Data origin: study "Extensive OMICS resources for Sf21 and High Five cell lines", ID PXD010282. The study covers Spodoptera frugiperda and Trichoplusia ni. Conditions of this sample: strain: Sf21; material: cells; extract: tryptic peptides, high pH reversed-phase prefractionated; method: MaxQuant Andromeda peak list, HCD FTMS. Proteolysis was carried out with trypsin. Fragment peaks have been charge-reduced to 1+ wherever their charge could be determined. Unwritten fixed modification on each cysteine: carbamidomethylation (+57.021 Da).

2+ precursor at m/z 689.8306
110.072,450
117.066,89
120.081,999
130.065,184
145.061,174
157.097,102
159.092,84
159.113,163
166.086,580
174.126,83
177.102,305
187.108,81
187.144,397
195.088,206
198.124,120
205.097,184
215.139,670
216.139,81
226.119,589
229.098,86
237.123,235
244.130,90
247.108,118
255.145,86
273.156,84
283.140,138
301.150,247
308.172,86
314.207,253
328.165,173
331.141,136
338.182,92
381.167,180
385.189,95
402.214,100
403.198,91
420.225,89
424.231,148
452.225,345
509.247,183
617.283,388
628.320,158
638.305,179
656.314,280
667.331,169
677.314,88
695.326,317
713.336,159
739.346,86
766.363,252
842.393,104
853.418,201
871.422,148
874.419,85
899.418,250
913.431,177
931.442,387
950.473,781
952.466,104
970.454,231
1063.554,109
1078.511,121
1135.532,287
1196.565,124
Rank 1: GSVGFGSGLHGWAF (prob. 99%)
Chemical formula: C65H87N17O17 | Calculated monoisotopic mass: 1377.6466 Da | Precursor error: +0.0 ppm | Share of listed intensity explained: 40% | Bonds covered: 8 of 13 | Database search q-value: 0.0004 | Termini: one end was not made by the enzyme
Peak labels:
y1: 166.09
y2: 237.12
y5: 617.28
y8: 874.42
y9: 931.44
y10: 1078.51
y11: 1135.53
b2: 145.06
b3: 244.13
b4: 301.15
y9-H2O: 913.43
b3-H2O: 226.12
b4-H2O: 283.14
a2: 117.07
a4: 273.16
internal-GLH: 308.17
internal-HGW: 381.17
immonium H: 110.07
immonium F: 120.08
immonium W: 159.09